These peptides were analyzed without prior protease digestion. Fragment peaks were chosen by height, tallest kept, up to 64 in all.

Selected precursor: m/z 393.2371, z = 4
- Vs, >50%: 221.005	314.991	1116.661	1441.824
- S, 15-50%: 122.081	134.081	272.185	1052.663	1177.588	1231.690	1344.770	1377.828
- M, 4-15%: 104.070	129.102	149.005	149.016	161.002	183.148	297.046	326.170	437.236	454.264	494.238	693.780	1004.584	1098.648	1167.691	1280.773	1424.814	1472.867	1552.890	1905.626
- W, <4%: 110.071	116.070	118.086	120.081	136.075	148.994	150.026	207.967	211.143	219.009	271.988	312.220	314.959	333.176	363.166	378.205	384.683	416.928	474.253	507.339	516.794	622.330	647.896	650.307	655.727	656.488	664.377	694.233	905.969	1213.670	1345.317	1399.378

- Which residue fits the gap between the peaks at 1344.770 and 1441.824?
  The two peaks differ by 97.054; this matches proline (P), residue mass 97.053.

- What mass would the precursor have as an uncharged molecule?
  Take the m/z, subtract 1.00728, multiply what remains by 4, and you get 1568.919 Da.

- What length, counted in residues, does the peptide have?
  13 amino acid residues.

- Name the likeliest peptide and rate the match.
  KPLDLRPKKTRAM(+15.99), 99%

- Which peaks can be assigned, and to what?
  y12 at 1441.824; y9 at 1116.661; y10 at 1231.690; y11 at 1344.770; y12-CH4SO at 1377.828; y9-CH4SO at 1052.663; y10-CH4SO at 1167.691; y11-CH4SO at 1280.773; y9-H2O at 1098.648; b4 at 454.264; y4 at 494.238; internal-PLD at 326.170; b4-NH3 at 437.236; y10-H2O at 1213.670; y5 at 622.330; y11-NH3 2+ at 664.377

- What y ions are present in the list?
  y4, y5, y9, y10, y11 and y12.

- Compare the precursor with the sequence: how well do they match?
  The m/z calculates to 393.2369, so the error is +0.5 ppm.